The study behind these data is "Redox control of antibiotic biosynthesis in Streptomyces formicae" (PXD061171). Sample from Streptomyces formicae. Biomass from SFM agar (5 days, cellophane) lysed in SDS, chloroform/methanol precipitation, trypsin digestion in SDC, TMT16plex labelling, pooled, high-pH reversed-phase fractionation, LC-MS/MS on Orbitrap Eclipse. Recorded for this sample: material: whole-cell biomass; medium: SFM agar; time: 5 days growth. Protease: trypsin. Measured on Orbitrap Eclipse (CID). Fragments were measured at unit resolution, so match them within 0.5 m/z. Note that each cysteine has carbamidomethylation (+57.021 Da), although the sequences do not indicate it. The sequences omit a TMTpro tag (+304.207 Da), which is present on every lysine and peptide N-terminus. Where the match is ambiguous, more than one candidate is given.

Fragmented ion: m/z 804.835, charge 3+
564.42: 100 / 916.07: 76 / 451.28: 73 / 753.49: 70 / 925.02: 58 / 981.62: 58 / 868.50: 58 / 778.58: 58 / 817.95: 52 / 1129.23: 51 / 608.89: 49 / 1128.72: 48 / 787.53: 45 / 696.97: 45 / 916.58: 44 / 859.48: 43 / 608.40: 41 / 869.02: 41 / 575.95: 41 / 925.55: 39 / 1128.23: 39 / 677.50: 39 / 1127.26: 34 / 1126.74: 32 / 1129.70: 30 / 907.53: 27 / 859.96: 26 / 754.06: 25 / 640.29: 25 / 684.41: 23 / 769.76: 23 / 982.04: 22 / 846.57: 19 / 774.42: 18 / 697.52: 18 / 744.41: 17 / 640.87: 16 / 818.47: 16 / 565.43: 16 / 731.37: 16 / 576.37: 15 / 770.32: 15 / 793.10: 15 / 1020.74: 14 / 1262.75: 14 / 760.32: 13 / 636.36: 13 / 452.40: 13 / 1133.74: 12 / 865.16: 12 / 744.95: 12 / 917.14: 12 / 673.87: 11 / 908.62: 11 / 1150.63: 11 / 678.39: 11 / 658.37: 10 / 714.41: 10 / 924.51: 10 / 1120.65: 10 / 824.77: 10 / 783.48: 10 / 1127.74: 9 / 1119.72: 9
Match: GKLQDELLETLLK
How sure: 99%
Modified residues: only the fixed ones
Elemental formula: C91[13C]21H193N19[15N]6O31
Monoisotopic mass: 2411.4821 Da
Explained intensity: 43%
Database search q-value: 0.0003
From protein: Luciferase-like domain-containing protein (KY5_5762c, A0A291QG57)
Organism: Streptomyces formicae
Precursor neutral mass: 2411.483 Da
Order not fixed by the main ion series: G1-D5, L8-E9
What each peak is: y1 (451.28) | y2 (564.42) | y3 (677.50) | y4 (778.58) | y6 (1020.74) | y7 (1133.74) | y8 (1262.75) | b5 (1150.63) | b5 2+ (575.95) | b6 2+ (640.29) | b7 2+ (696.97) | b9 2+ (817.95) | b10 2+ (868.50) | b11 2+ (925.02) | b12 2+ (981.62) | y10 2+ or b8 2+ (753.49) | y5 or b3 (907.53) | y1 13C (452.40) | y2 13C (565.43) | y3 13C (678.39)